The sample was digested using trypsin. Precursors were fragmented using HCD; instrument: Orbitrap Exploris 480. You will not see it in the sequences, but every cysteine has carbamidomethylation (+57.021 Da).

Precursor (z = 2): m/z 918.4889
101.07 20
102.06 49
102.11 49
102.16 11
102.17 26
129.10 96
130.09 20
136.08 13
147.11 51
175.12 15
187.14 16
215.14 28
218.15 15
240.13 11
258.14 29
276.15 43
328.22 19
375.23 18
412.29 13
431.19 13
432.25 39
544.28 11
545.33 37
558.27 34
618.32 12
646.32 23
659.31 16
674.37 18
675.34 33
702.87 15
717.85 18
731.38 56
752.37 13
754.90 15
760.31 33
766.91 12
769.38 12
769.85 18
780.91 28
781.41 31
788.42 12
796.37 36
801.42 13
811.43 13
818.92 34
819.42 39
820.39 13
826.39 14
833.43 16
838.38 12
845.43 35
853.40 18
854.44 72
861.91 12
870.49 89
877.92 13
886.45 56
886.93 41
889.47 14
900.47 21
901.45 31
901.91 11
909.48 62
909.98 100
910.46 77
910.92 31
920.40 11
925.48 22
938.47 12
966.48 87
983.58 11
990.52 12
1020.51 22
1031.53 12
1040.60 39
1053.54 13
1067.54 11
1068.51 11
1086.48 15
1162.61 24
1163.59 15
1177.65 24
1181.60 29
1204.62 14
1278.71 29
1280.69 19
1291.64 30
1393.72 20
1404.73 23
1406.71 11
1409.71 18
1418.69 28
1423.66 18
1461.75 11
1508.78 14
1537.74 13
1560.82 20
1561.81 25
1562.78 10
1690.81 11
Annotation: [(147.11, "y1 +K"), (276.15, "y2 +E"), (375.23, "y3 +V"), (432.25, "y4 +G"), (545.33, "y5 +L"), (674.37, "y6 +E"), (870.49, "y8 +PV"), (983.58, "y9 +L"), (1040.60, "y10 +G"), (1177.65, "y11 +H"), (1278.71, "y12 +T"), (1393.72, "y13 +D"), (818.92, "y15^2+ +GW"), (854.44, "y16^2+ +A"), (558.27, "b5"), (659.31, "b6 +T"), (796.37, "b7 +H"), (853.40, "b8 +G"), (966.48, "b9 +L"), (1162.61, "b11 +PV"), (1291.64, "b12 +E"), (646.32, "b12^2+"), (1404.73, "b13 +L"), (702.87, "b13^2+"), (1461.75, "b14 +G"), (731.38, "b14^2+"), (1560.82, "b15 +V"), (780.91, "b15^2+"), (845.43, "b16^2+ +E"), (129.10, "y1-18"), (130.09, "y1-17"), (258.14, "y2-18"), (1561.81, "y14-18"), (1562.78, "y14-17"), (781.41, "y14-18^2+"), (240.13, "b3-17"), (909.48, "prec-18^2+"), (909.98, "prec-17^2+"), (102.06, "immonium E"), (819.42, "y15^2+ iso1")]
Best candidate: KAGWDTHGLPVELGVEK (very high, 99%)
Chemical formula: C83H130N22O25; Error: +3.0 ppm; Share of listed intensity explained: 56%; Cleavages seen: 14 of 16; Neutral mass: 1834.963 Da